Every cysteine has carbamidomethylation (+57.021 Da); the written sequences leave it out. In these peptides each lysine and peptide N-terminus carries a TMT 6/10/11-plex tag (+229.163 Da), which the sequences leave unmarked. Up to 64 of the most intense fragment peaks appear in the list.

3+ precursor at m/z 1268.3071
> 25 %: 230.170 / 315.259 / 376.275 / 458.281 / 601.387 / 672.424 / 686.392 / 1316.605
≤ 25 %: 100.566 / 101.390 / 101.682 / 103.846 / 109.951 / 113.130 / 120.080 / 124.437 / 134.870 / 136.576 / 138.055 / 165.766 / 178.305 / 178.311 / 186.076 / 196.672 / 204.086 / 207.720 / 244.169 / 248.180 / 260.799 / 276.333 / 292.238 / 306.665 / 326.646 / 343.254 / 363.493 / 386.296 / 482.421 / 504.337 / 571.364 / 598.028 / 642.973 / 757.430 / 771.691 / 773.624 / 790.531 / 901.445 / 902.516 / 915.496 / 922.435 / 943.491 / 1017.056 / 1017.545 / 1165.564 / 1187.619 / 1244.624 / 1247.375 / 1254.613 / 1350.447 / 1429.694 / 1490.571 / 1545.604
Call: IDLDAGEEEDIPEDSKDTIEIDTEAPQK [almost certain, 99%]
Precursor mass error: -3.8 ppm; Bond coverage: 16 of 27; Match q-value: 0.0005; From protein: Sodium/glucose cotransporter 1 (Slc5a1, Q8C3K6); Residues: 571-598; Protein's organism: Mus musculus; Measured neutral mass: 3801.899 Da
Ions assigned:
230.170  tag ion
601.387  y3
1316.605  b10
686.392  b4
458.281  b2
376.275  y1
672.424  y4
315.259  a1
343.254  b1
757.430  b5
571.364  b3
943.491  b7
1017.545  y7
902.516  y6
1165.564  b17++
901.445  PEDSKD internal
1017.056  y14++
1429.694  b11
504.337  y2
1187.619  y17++
915.496  a7

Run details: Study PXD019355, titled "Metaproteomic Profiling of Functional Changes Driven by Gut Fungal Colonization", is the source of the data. Species of origin: Mus musculus. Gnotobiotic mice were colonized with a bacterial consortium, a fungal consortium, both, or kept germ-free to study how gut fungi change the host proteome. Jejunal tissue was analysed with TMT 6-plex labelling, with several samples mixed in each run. Recorded for this sample: material: jejunal tissue. The protease here was trypsin. Instrument and fragmentation method: Orbitrap Fusion Lumos, HCD.